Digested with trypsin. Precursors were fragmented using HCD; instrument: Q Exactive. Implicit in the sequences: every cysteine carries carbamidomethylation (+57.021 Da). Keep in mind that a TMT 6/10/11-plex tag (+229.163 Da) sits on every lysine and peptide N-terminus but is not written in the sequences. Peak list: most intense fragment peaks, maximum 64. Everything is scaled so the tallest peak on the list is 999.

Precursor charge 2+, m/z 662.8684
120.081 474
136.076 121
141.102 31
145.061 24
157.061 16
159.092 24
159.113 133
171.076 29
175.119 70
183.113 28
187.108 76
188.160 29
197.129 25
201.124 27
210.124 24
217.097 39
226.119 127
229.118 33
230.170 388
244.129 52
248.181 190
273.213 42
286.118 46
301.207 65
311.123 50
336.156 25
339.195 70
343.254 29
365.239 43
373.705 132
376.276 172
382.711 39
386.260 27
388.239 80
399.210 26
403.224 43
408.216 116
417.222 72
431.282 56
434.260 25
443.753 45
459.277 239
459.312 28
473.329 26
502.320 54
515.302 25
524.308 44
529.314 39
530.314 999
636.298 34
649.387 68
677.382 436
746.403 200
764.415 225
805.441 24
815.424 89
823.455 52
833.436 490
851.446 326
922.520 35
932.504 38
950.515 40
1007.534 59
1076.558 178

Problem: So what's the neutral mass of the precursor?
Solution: The calculation (m/z − 1.00728) × 2 returns 1323.722 Da.

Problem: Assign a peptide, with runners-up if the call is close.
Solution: ASAAFSSVGSVI
Confidence: very high

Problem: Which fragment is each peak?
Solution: 120.081 = imm. F; 145.061 = internal GS; 159.113 = internal SV-CO; 187.108 = internal SV; 226.119 = internal SVG-H2O; 230.170 = intact tag; 244.129 = internal SVG; 273.213 = a1; 301.207 = b1; 388.239 = b2; 431.282 = a3; 459.277 = b3; 502.320 = a4; 530.314 = b4; 649.387 = a5; 677.382 = b5; 746.403 = b6-H2O; 764.415 = b6; 823.455 = a7; 833.436 = b7-H2O; 851.446 = b7; 922.520 = a8; 932.504 = b8-H2O; 950.515 = b8; 1007.534 = b9; 1076.558 = b10-H2O

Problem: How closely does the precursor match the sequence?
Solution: Error -1.1 ppm vs. calculated m/z 662.8691.

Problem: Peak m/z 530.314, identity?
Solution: mz=530.314; ion=b4; description=the first 4 residues (ASAA), charge 1+